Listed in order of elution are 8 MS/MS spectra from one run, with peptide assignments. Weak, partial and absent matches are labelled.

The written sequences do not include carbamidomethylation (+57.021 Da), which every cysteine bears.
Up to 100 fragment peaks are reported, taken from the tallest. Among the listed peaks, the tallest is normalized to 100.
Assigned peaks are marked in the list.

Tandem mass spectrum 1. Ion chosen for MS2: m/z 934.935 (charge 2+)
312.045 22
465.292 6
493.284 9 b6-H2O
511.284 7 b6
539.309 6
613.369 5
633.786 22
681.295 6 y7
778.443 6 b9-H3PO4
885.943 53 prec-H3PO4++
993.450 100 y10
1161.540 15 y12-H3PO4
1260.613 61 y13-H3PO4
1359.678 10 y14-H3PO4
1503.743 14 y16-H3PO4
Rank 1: APVGSVVS(ph)VPSQSSASSDK
How sure: 90%
Monoisotopic mass: 1867.8565 Da; Taxon: Homo sapiens

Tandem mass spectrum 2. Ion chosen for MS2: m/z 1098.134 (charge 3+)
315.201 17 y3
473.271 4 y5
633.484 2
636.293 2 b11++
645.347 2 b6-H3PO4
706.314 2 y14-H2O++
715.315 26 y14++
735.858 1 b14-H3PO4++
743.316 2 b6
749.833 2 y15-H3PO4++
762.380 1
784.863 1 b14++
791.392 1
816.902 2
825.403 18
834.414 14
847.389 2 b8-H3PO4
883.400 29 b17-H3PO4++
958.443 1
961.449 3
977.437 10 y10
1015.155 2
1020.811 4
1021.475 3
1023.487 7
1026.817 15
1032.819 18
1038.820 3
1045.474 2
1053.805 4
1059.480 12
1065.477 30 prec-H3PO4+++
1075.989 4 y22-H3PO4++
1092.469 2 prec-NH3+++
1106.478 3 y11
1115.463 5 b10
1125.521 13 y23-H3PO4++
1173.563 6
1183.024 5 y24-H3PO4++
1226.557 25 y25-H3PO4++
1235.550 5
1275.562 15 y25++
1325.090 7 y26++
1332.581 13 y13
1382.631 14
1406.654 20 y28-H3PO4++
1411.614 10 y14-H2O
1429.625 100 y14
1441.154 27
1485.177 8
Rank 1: KS(ph)SFNVSDVARPEAAGS(ph)PPEEGGCTEGTPAK
How sure: 50%
Not ruled out: KSS(ph)FNVSDVARPEAAGS(ph)PPEEGGCTEGTPAK [50%]
Taxon: Homo sapiens

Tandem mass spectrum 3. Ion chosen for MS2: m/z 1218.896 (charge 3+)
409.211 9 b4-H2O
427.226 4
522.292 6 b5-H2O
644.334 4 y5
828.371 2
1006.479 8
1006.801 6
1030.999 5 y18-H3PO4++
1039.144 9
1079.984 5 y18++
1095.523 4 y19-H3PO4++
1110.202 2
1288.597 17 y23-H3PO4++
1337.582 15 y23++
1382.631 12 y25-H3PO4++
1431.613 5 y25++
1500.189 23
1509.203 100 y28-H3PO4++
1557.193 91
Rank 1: DLPTIPGVTSPSSDEPPMEASQSHLRNS(ph)PEDKR
How sure: 35%
Not ruled out: DLPTIPGVTSPSSDEPPMEASQS(ph)HLRNSPEDKR [10%]; DLPTIPGVTSPSSDEPPMEAS(ph)QSHLRNSPEDKR [10%]

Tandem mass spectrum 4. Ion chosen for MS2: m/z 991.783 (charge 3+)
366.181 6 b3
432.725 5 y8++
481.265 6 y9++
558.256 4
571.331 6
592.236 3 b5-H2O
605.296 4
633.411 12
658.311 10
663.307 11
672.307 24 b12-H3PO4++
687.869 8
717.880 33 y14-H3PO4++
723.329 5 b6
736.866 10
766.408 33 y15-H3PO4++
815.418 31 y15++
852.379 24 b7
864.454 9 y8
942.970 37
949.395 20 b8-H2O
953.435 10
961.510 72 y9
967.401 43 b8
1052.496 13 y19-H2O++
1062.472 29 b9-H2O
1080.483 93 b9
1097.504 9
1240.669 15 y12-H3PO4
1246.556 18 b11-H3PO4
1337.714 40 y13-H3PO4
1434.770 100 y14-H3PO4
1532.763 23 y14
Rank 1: EVHDELEDLPS(ph)PPPPLS(ph)PPPTTSPHK
How sure: 90%
Monoisotopic mass: 2972.3246 Da; Taxon: Homo sapiens

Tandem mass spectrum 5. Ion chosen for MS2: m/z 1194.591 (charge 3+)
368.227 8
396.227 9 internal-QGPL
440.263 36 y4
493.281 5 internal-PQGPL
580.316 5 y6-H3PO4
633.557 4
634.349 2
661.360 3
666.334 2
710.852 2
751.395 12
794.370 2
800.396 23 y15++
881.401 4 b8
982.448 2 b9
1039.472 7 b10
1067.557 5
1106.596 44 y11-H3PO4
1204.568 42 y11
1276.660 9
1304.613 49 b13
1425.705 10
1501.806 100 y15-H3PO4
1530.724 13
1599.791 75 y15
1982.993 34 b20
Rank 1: VSGEEELHTGPPAPQGPLSVPQGLPTQSLAS(ph)PPAR
How sure: 55%

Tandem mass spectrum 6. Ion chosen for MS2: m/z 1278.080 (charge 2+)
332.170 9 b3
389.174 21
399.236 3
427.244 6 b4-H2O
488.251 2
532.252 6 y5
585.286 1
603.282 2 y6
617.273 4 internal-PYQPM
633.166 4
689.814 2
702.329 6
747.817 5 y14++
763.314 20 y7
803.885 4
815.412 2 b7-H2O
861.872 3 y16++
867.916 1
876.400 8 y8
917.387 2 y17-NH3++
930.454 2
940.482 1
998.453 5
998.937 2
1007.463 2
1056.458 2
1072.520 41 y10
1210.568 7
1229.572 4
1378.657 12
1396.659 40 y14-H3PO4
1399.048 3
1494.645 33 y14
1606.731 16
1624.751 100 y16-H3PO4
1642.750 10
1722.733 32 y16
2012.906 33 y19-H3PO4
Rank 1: VMTIPYQPMPASS(ph)PVICAGGQDR
How sure: 80%
Not ruled out: VMTIPYQPMPAS(ph)SPVICAGGQDR [5%]
Taxon: Homo sapiens

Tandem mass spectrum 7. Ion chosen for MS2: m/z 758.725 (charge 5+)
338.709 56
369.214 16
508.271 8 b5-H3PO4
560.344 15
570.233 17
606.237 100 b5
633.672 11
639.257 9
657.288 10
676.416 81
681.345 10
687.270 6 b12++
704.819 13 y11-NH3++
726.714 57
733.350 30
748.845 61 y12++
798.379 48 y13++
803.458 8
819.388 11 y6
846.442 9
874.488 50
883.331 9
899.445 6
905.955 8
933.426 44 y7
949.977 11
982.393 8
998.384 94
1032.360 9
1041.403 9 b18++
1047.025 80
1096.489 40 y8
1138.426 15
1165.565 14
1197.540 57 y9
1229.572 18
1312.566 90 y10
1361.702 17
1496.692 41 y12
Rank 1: GRS(ph)PQPPAEEDEDDFDDTLVAIDTYNCDLHFK
How sure: 90%
Monoisotopic mass: 3788.5825 Da; Taxon: Homo sapiens

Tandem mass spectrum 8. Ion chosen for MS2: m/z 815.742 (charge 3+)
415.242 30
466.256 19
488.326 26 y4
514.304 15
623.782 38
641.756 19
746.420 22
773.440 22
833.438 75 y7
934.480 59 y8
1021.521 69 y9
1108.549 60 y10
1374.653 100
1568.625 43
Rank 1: SILTS(ph)LLLNSSQSSTSEETVLR
How sure: 20%
Not ruled out: S(ph)ILTSLLLNSSQSSTSEETVLR [15%]; SILTSLLLNS(ph)SQSSTSEETVLR [10%]; SILTSLLLNSS(ph)QSSTSEETVLR [10%]

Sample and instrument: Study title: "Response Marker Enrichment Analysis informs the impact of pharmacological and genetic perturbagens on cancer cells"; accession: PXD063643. The biological material was derived from Homo sapiens. This study builds and validates an enrichment method, Response Marker Enrichment Analysis, for inferring the effects of drugs on cancer cells from proteomics data. In this phosphoproteomics set, three acute myeloid leukaemia cell lines (P31/FUJ, MV4-11, HL-60) were treated with cytarabine for 2, 6 or 24 hours or left as controls, in triplicate, to build compound activity marker signatures. Sample details: strain: MV4-11; material: acute myeloid leukaemia cell line cells; health: acute myeloid leukaemia; extract: phosphopeptide enrichment (TiO2). The digestion used trypsin. The mass spectrometer was Q Exactive.